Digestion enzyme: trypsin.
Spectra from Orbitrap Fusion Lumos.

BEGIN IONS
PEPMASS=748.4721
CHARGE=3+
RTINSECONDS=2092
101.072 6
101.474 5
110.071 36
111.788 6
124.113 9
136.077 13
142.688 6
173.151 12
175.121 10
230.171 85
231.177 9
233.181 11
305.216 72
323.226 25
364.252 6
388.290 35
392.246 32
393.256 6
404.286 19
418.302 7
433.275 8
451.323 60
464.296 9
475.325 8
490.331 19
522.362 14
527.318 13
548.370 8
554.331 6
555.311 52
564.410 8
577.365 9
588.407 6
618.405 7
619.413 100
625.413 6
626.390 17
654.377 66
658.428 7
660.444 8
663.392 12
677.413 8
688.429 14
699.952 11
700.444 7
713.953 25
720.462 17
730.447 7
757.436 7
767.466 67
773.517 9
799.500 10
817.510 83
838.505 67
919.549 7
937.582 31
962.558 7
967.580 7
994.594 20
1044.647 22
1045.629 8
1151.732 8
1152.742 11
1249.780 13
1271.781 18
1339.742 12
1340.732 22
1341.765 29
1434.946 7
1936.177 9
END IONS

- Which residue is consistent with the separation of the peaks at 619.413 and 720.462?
  The interval measures 101.049 and matches threonine (T), residue mass 101.048.

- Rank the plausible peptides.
    (tmtpro)-SYVLAVGK(tmtpro)PTPAK(tmtpro)	almost certain

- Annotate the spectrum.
  imm(Y) at 136.077 | intact tag at 305.216 | a(1) at 364.252 | b(1) at 392.246 | y(1) at 451.323 | int. GK(tmtpro) at 490.331 | y(2) at 522.362 | a(2) at 527.318 | b(2) at 555.311 | y(3) at 619.413 | y(6)^2+ at 625.413 | a(3) at 626.390 | b(3) at 654.377 | int. AVGK(tmtpro) at 660.444 | b(8)^2+ at 713.953 | y(4) at 720.462 | b(4) at 767.466 | y(5)-H2O at 799.500 | y(5) at 817.510 | b(5) at 838.505 | b(7) at 994.594

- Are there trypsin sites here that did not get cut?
  None were missed.

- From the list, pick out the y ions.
  y1, y2, y3, y4, y5 and y6.

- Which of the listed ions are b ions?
  b1, b2, b3, b4, b5, b7 and b8.